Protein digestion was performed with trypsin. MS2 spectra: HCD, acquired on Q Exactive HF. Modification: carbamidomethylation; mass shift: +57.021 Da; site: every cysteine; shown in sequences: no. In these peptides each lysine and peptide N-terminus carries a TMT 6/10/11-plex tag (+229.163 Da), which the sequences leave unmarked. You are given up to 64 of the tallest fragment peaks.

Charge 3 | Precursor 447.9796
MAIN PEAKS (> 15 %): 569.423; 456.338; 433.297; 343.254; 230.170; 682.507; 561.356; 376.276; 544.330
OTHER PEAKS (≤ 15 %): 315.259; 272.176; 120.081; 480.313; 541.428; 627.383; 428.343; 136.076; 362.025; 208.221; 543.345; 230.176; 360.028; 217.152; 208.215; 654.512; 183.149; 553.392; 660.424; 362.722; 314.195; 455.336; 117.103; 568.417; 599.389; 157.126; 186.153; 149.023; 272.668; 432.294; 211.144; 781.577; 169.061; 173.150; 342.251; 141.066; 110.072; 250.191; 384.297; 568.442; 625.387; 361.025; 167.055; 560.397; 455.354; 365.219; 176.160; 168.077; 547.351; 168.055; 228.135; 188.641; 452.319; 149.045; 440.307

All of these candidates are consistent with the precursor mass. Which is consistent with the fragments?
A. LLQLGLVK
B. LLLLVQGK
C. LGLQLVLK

(B)
b and y ions matched in the spectrum: 4 for A, 11 for B and 3 for C.

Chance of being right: 99%
Identified fragments: 376.276 y1 +K; 188.641 y1(2+); 433.297 y2 +G; 217.152 y2(2+); 561.356 y3 +Q; 660.424 y4 +V; 343.254 b1 +L; 456.338 b2 +L; 569.423 b3 +L; 682.507 b4 +L; 781.577 b5 +V; 543.345 y3-18; 544.330 y3-17; 272.668 y3-17(2+); 315.259 a1; 428.343 a2; 541.428 a3; 654.512 a4; 228.135 int VQ; 230.170 intact tag